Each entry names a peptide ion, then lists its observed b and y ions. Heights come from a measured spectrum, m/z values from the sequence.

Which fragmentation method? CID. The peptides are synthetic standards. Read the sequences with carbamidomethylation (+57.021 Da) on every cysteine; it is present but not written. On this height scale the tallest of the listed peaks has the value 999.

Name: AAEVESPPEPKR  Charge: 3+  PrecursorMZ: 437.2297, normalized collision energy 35
143.081 117 b(2)
175.119 4 y(1)
200.637 6 y(3)²⁺
265.158 2 y(4)²⁺
272.124 117 b(3)
303.214 1 y(2)
313.685 17 y(5)²⁺
362.211 304 y(6)²⁺
371.193 117 b(4)
400.267 21 y(3)
405.727 357 y(7)²⁺
470.248 365 y(8)²⁺
500.235 53 b(5)
519.783 642 y(9)²⁺
529.309 2 y(4)
568.285 3 b(11)²⁺
584.304 999 y(10)²⁺
587.267 19 b(6)
619.822 57 y(11)²⁺
626.362 8 y(5)
684.320 1 b(7)
723.415 5 y(6)
781.373 1 b(8)
810.447 3 y(7)
910.415 1 b(9)
939.489 1 y(8)

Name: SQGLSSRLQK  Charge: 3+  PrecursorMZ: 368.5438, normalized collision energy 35
138.089 1 y(2)²⁺
147.113 6 y(1)
216.098 167 b(2)
272.682 1 y(4)²⁺
273.119 9 b(3)
275.171 1 y(2)
316.198 3 y(5)²⁺
359.714 58 y(6)²⁺
386.203 3 b(4)
388.255 1 y(3)
415.230 1 b(8)²⁺
416.256 32 y(7)²⁺
444.767 999 y(8)²⁺
479.259 6 b(9)²⁺
508.796 36 y(9)²⁺
544.357 1 y(4)
631.389 1 y(5)
716.369 1 b(7)
718.421 2 y(6)

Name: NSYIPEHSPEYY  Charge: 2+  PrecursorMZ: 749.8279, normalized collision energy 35
345.145 81 y(2)
365.146 460 b(3)
398.169 1 y(6)²⁺
421.196 1 b(7)²⁺
474.187 2 y(3)
478.230 230 b(4)
511.217 17 y(8)²⁺
513.238 1 b(9)²⁺
567.759 3 y(9)²⁺
571.240 32 y(4)
575.282 2 b(5)
577.759 53 b(10)²⁺
649.290 30 y(10)²⁺
658.272 22 y(5)
659.291 472 b(11)²⁺
692.806 21 y(11)²⁺
704.325 7 b(6)
795.331 27 y(6)
841.384 43 b(7)
924.373 6 y(7)
928.416 32 b(8)
1021.426 999 y(8)
1025.469 7 b(9)
1134.510 127 y(9)
1154.511 161 b(10)
1297.573 46 y(10)
1317.575 31 b(11)
1384.606 1 y(11)

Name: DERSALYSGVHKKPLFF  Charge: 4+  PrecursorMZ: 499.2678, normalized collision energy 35
166.086 51 y(1)
201.093 17 b(3)²⁺
244.609 5 b(4)²⁺
245.077 16 b(2)
260.499 1 y(6)³⁺
280.127 41 b(5)²⁺
306.185 6 y(7)³⁺
326.197 6 y(5)²⁺
336.669 70 b(6)²⁺
339.208 11 y(8)³⁺
358.215 7 y(9)³⁺
390.244 8 y(6)²⁺
401.178 18 b(3)
405.863 10 b(11)³⁺
418.201 47 b(7)²⁺
426.239 34 y(3)
448.562 8 b(12)³⁺
458.774 25 y(7)²⁺
461.717 39 b(8)²⁺
479.275 148 y(12)³⁺
488.210 38 b(4)
502.954 2 y(13)³⁺
508.308 9 y(8)²⁺
523.292 10 y(4)
523.611 10 b(14)³⁺
536.819 43 y(9)²⁺
559.247 197 b(5)
561.306 27 b(15)³⁺
580.335 244 y(10)²⁺
583.998 120 y(15)³⁺
608.291 7 b(11)²⁺
610.328 54 b(16)³⁺
627.012 35 y(16)³⁺
651.386 9 y(5)
661.866 999 y(11)²⁺
672.331 117 b(6)
672.339 117 b(12)²⁺
718.408 191 y(12)²⁺
736.386 9 b(13)²⁺
779.481 4 y(6)
797.443 3 y(14)²⁺
835.394 14 b(7)
841.455 1 b(15)²⁺
875.494 1 y(15)²⁺
914.989 1 b(16)²⁺
916.540 2 y(7)
922.427 1 b(8)
940.015 1 y(16)²⁺
979.448 1 b(9)
1072.630 1 y(9)

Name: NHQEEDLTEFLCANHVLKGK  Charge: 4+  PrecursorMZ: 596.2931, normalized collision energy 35
204.134 3 y(2)
223.160 1 y(4)²⁺
252.109 24 b(2)
255.109 4 b(4)²⁺
289.512 11 y(8)³⁺
319.630 25 b(5)²⁺
332.229 15 y(3)
341.224 18 y(6)²⁺
377.144 55 b(6)²⁺
380.168 17 b(3)
380.550 20 y(10)³⁺
398.245 32 y(7)²⁺
429.573 69 y(11)³⁺
433.686 130 b(7)²⁺
433.764 130 y(8)²⁺
445.313 36 y(4)
472.587 69 y(12)³⁺
484.209 283 b(8)²⁺
506.270 307 y(13)³⁺
513.779 250 y(9)²⁺
544.382 89 y(5)
548.731 97 b(9)²⁺
570.321 244 y(10)²⁺
582.307 66 y(15)³⁺
613.597 64 b(15)³⁺
622.265 114 b(10)²⁺
625.321 32 y(16)³⁺
638.253 60 b(5)
643.856 999 y(11)²⁺
646.620 35 b(16)³⁺
668.335 18 y(17)³⁺
678.807 74 b(11)²⁺
681.441 58 y(6)
708.377 850 y(12)²⁺
746.020 24 b(19)³⁺
753.280 253 b(6)
756.707 68 y(19)³⁺
758.822 805 b(12)²⁺
758.901 805 y(13)²⁺
794.341 69 b(13)²⁺
795.484 24 y(7)
815.443 54 y(14)²⁺
851.362 11 b(14)²⁺
866.364 199 b(7)
866.521 199 y(8)
872.956 53 y(15)²⁺
919.892 8 b(15)²⁺
937.477 8 y(16)²⁺
967.412 47 b(8)
969.426 11 b(16)²⁺
1001.999 1 y(17)²⁺
1025.968 3 b(17)²⁺
1096.454 33 b(9)
1243.523 5 b(10)
1286.704 2 y(11)
1356.607 1 b(11)

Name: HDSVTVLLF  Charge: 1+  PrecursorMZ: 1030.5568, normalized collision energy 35
340.125 9 b(3)
439.194 41 b(4)
540.241 54 b(5)
639.310 203 b(6)
691.439 3 y(6)
752.394 500 b(7)
778.471 5 y(7)
865.478 999 b(8)

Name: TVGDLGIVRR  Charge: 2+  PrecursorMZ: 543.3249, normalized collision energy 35
175.119 46 y(1)
201.123 23 b(2)
258.145 4 b(3)
300.701 20 y(5)²⁺
331.220 9 y(2)
357.243 999 y(6)²⁺
373.172 18 b(4)
414.756 23 y(7)²⁺
430.288 23 y(3)
443.267 64 y(8)²⁺
456.269 5 b(9)²⁺
486.256 9 b(5)
492.801 23 y(9)²⁺
543.277 1 b(6)
543.373 1 y(4)
600.394 32 y(5)
656.361 6 b(7)
713.478 23 y(6)
755.430 2 b(8)
828.505 4 y(7)
885.526 21 y(8)
911.531 57 b(9)
984.595 1 y(9)

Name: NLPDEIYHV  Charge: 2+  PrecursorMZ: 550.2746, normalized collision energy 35
228.134 222 b(2)
255.145 11 y(2)
266.150 2 y(4)²⁺
325.187 9 b(3)
388.185 6 y(6)²⁺
418.208 22 y(3)
436.711 389 y(7)²⁺
440.214 7 b(4)
491.735 145 b(8)²⁺
493.253 44 y(8)²⁺
531.293 26 y(4)
569.257 12 b(5)
660.335 9 y(5)
682.341 12 b(6)
775.362 12 y(6)
845.404 10 b(7)
872.415 999 y(7)
982.463 11 b(8)
985.499 1 y(8)